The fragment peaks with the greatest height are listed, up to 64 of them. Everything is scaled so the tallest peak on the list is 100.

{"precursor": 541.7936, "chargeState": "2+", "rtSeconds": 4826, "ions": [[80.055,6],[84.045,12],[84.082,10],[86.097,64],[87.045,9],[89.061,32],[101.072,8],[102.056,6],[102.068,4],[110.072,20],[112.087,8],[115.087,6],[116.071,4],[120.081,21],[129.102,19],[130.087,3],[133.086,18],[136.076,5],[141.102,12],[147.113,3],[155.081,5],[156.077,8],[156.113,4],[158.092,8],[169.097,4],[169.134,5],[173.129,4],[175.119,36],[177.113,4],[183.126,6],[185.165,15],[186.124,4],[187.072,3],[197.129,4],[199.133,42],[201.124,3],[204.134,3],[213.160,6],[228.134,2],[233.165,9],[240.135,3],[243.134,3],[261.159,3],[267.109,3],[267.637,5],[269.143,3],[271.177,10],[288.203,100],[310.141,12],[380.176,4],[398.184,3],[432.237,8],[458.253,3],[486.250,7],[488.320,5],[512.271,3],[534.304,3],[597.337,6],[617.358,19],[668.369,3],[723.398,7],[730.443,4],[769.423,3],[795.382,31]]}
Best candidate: [+26.0157]-RMTAPPDLR - 75%; else none of these - 25%
Assignments: 86.097 is imm. L/I, 112.087 is imm. R-NH3, 158.092 is y_1-NH3, 175.119 is y_1, 183.126 is b_1, 271.177 is y_2-NH3, 288.203 is y_2, 310.141 is internal-PPD, 398.184 is b_3-NH3, 458.253 is a_4, 486.250 is b_4, 597.337 is y_5, 668.369 is y_6, 769.423 is y_7, 795.382 is b_7

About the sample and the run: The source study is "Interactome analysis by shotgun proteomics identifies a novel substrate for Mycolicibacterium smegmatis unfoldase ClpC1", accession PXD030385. This sample is of Mycolicibacterium smegmatis MC2 155 origin. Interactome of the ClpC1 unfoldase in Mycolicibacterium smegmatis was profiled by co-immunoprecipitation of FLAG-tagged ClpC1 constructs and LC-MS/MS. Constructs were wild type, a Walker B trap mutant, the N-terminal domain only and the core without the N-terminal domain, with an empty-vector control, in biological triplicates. Experimental condition: strain: MC2155; treatment: anti-FLAG co-immunoprecipitation. The protease used was trypsin. The data come from Q Exactive.